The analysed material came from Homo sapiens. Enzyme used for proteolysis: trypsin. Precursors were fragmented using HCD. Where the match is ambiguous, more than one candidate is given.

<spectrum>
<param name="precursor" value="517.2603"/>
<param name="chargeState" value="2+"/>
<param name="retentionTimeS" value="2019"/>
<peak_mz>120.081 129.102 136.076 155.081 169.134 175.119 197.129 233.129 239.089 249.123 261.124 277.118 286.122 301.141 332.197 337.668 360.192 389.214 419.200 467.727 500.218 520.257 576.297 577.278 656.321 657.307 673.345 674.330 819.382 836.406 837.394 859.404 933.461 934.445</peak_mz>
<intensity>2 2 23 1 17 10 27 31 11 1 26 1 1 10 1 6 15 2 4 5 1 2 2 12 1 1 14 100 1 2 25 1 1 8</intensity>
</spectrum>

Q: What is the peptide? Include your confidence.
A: VPYPGMVN[+0.9840]R, 99%

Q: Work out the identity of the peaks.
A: 136.076 immonium Y | 155.081 int(PG) | 169.134 a2 | 175.119 y1 | 197.129 b2 | 233.129 int(PY-CO) | 261.124 int(PY) | 286.122 int(PGM) | 332.197 a3 | 337.668 y6^2 | 360.192 b3 | 389.214 y3 | 419.200 y7^2 | 467.727 y8^2 | 500.218 int(PGMVN[+0.9840]) | 520.257 y4 | 577.278 y5 | 657.307 y6-NH3 | 674.330 y6 | 837.394 y7 | 859.404 b8 | 934.445 y8

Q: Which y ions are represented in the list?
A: y1, y3, y4, y5, y6, y7 and y8.

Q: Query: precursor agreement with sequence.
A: A theoretical m/z of 517.2604 puts the error at -0.2 ppm.

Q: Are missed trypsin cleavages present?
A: Missed sites: 0.

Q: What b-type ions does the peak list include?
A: b2, b3 and b8.